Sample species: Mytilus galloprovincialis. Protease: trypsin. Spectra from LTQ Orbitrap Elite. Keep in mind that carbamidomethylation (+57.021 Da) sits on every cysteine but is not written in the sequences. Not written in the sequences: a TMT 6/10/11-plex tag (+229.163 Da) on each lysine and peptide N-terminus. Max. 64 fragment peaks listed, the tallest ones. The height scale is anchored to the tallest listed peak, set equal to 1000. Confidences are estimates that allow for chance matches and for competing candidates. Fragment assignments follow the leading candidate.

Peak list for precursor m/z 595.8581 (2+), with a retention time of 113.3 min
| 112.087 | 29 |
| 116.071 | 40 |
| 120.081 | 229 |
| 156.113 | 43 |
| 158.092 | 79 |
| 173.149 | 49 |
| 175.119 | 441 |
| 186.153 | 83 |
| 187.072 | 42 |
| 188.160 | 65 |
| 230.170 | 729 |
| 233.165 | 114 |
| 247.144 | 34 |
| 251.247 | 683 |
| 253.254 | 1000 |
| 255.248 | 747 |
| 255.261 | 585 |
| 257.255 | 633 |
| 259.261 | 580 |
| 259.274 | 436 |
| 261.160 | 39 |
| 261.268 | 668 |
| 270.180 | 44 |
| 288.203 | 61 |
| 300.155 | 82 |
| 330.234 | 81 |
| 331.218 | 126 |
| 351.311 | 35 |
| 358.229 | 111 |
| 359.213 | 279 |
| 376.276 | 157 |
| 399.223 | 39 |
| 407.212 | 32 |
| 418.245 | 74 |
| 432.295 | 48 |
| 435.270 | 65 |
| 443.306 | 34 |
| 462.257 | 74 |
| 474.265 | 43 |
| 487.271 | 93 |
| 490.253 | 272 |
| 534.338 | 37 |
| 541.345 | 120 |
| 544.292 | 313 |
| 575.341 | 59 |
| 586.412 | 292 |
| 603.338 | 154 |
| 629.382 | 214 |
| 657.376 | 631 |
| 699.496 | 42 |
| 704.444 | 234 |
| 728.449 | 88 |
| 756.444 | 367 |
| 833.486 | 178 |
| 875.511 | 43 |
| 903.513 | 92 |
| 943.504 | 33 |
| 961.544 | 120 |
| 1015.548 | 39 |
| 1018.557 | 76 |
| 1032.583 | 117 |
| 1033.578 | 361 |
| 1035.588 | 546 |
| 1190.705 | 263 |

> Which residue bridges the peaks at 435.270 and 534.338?
Gap 99.068: valine (V), residue mass 99.068.

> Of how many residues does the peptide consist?
8 residues long.

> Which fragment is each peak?
y1 175.119
y2 288.203
y3 435.270
y4 534.338
y6 704.444
y7 833.486
b1 358.229
b2 487.271
b3 544.292
b4 657.376
b5 756.444
b6 903.513
y1-NH3 158.092
y3-NH3 418.245
a1 330.234
a4 629.382
a5 728.449
precursor 1190.705
internal GLV 270.180
internal EGL 300.155
internal EGLV 399.223
immonium R-NH3 112.087
immonium F 120.081
whole tag 230.170

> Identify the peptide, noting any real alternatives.
  QEGLVFIR (prob. 99%)